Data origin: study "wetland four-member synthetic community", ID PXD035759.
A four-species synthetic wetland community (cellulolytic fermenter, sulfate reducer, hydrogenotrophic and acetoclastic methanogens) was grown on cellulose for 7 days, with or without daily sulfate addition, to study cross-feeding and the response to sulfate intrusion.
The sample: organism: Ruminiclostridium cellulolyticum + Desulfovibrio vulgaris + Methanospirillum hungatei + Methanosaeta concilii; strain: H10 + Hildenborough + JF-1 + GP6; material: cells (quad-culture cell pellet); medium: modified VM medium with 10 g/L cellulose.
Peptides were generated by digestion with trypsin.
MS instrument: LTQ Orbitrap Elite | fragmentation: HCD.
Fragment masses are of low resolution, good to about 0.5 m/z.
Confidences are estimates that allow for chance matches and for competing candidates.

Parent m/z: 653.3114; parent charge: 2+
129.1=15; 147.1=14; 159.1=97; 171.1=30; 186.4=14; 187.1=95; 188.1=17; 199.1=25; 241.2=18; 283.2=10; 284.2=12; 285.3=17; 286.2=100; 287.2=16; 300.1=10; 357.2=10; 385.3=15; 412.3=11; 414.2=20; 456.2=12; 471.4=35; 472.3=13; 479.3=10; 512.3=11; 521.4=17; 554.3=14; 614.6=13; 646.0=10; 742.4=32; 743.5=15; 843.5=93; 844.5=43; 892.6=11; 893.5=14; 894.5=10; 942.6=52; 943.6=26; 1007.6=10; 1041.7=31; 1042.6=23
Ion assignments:
y1 +K: 147.1
y8: 892.6
b2 +EG: 187.1
b4 +NL: 414.2
y1-H2O: 129.1
b3-H2O: 283.2
b3-NH3: 284.2
b5-NH3: 512.3
a2: 159.1
Sequences that fit:
#1 EGNLDLSVTDDK [0.90]
Modified residues: none; Theoretical neutral mass: 1304.6096 Da; Precursor mass error: -1.0 ppm; Explained intensity: 27%; Bonds covered: 3 of 11; From protein: Uncharacterized protein (Ccel_1920, B8I3C5); Residues: 73-84; Observed mass: 1304.608 Da; Order not shown by the fragments: E1-G2, N3-L4, D5-D11